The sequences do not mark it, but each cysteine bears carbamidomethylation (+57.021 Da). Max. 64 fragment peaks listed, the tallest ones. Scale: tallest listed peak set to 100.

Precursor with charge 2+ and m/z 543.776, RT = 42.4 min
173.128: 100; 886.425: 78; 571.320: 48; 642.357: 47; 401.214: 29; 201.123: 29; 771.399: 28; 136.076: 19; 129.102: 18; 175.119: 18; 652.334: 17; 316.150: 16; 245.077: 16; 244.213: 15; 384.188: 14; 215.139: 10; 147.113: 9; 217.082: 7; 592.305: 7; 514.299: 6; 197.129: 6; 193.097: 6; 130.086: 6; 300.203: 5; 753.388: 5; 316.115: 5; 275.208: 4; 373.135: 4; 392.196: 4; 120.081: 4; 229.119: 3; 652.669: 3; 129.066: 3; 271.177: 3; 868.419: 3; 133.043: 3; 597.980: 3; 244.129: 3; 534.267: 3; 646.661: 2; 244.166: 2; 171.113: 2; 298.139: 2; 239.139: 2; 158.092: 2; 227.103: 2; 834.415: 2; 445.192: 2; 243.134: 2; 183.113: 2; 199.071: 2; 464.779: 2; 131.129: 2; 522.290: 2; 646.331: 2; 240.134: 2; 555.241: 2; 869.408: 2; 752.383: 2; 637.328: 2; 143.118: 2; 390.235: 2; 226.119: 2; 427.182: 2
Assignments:
mz,ion
129.066,AG internal
143.118,GL-CO internal
158.092,y1-NH3
171.113,GL internal
173.128,a2
175.119,y1
183.113,b2-H2O
201.123,b2
217.082,DE-CO internal
227.103,PE internal
229.119,LD internal
245.077,DE internal
298.139,b3-H2O
316.115,DEA internal
316.150,b3
373.135,DEAG internal
384.188,y3-NH3
401.214,y3
427.182,b4-H2O
445.192,b4
514.299,y4
555.241,b6-H2O
571.320,y5
642.357,y6
753.388,y7-H2O
771.399,y7
868.419,y8-H2O
886.425,y8
Proposed peptides:
- SLDEAGLPER 99%
Mods: none | Chemical formula: C45H75N13O18 | Calculated monoisotopic mass: 1085.5353 Da | Cleavages seen: 7 of 9 | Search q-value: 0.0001 | Protein: PCI domain containing protein (EHI_174890, C4LZL4) | Residues: 255-264 | Order taken from the database: S1-L2, P8-E9

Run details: Sampled organism(s): Entamoeba histolytica HM-1:IMSS. The sample: strain: HM-1:IMSS; material: trophozoites; genotype: HA-EhRacM overexpression; treatment: DSP crosslinking; medium: BIS medium; extract: anti-HA co-immunoprecipitation eluate. enzyme=trypsin. Instrument | Orbitrap Fusion Lumos.